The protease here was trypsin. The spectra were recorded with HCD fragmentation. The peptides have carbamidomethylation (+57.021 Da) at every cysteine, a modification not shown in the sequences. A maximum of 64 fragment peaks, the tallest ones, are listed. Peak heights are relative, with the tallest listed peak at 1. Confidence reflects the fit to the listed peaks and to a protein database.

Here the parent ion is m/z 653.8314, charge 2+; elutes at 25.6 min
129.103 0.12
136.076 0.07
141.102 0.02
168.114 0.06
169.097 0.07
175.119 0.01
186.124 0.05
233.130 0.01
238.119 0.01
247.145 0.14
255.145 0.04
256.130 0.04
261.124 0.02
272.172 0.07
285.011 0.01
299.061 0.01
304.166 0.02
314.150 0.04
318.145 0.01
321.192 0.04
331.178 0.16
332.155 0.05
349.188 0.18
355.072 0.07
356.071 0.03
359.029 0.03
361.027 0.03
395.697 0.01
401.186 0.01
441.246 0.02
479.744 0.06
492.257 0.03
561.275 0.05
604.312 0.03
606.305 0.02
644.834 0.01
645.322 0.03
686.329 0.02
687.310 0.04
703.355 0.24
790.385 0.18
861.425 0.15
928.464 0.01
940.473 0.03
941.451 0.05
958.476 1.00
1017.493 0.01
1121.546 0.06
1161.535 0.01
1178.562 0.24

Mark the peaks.
* 175.119 = y1
* 272.172 = y2
* 492.257 = y4
* 606.305 = y5
* 703.355 = y6
* 790.385 = y7
* 395.697 = y7++
* 861.425 = y8
* 958.476 = y9
* 479.744 = y9++
* 1121.546 = y10
* 561.275 = y10++
* 1178.562 = y11
* 186.124 = b2
* 349.188 = b3
* 604.312 = b6
* 255.145 = y2-NH3
* 686.329 = y6-NH3
* 940.473 = y9-H2O
* 941.451 = y9-NH3
* 1161.535 = y11-NH3
* 168.114 = b2-H2O
* 169.097 = b2-NH3
* 331.178 = b3-H2O
* 1017.493 = b10-H2O
* 321.192 = a3
* 644.834 = parent-H2O++
* 645.322 = parent-NH3++
* 233.130 = int. YP-CO
* 238.119 = int. PAS-H2O
* 256.130 = int. PAS
* 261.124 = int. YP
* 318.145 = int. GYP
* 136.076 = imm. Y

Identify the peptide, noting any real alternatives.
KGYPASPNGYPR, confident, 99%